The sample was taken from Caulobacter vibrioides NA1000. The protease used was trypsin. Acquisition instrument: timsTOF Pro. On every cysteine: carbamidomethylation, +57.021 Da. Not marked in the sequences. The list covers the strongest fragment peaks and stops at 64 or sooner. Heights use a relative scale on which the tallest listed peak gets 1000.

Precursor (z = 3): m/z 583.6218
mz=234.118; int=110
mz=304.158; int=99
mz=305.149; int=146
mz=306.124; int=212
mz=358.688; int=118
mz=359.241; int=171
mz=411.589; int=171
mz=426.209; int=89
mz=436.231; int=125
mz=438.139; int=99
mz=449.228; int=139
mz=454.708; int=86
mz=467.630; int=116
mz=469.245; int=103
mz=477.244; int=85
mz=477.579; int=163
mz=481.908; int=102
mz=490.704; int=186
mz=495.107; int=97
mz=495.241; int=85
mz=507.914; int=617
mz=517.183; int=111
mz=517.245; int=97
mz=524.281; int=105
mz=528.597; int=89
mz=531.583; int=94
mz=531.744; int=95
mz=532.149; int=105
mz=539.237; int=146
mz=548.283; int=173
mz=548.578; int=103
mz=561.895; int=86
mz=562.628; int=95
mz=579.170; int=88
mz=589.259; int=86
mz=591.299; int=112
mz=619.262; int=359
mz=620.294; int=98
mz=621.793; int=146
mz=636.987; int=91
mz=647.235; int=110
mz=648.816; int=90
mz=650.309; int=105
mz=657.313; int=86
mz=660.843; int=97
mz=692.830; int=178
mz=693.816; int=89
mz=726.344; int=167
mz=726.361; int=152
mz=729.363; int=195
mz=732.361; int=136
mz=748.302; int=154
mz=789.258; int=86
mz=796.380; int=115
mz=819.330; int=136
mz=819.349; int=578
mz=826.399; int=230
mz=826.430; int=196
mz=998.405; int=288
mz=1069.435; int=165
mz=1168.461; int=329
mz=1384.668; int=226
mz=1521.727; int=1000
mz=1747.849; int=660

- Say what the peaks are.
  y(3) at 359.241, y(6) at 726.361, y(8)++ at 477.244, y(10)++ at 548.283, y(11)++ at 621.793, y(12)++ at 657.313, y(13) at 1384.668, y(13)++ at 692.830, y(14) at 1521.727, y(14)+++ at 507.914, b(4) at 436.231, b(8) at 796.380, y(12)-NH3++ at 648.816

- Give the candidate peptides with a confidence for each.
  VQHAAM[+15.9949]AAQVHDDIAR
Probability: 99%